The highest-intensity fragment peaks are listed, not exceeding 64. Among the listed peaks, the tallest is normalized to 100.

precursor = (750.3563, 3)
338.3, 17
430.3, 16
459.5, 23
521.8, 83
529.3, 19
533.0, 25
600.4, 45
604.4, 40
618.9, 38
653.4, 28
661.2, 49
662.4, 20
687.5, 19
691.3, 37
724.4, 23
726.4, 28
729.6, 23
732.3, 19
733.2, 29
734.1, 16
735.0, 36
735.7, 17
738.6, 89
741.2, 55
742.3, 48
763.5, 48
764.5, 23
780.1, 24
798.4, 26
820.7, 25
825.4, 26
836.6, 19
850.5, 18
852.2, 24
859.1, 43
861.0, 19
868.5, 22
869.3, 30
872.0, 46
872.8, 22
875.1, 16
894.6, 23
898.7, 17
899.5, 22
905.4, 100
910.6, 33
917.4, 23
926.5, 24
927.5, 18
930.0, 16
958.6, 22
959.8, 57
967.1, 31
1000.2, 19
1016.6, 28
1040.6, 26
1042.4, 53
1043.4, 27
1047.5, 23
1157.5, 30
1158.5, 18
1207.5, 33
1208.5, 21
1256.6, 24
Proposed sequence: YSPGGAGTGTGDGMNYYAVIVAK - 0.99
Modified residues: none; Chemical formula: C99H149N25O33S; Precursor mass error: +0.0 ppm; Explained intensity: 29%
Fragment annotation: 430.3 [y4]; 529.3 [y5]; 600.4 [y6]; 653.4 [b15-H2O(2+)]; 691.3 [b8]; 735.0 [b16-H2O(2+)]; 763.5 [y7]; 764.5 [y7 13C]; 780.1 [y15(2+)]; 825.4 [b17(2+)]; 859.1 [y17(2+)]; 861.0 [b18(2+)]; 894.6 [y18(2+)]; 910.6 [b19(2+)]; 926.5 [y8]; 927.5 [y8 13C]; 967.1 [b20(2+)]; 1000.2 [y21(2+)]; 1016.6 [b21(2+)]; 1040.6 [y9]

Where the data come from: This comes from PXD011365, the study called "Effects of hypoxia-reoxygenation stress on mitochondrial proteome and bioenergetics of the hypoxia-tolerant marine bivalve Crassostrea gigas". Material from Magallana gigas was analysed. enzyme=trypsin. Expect fragment mass errors of up to 0.5 m/z.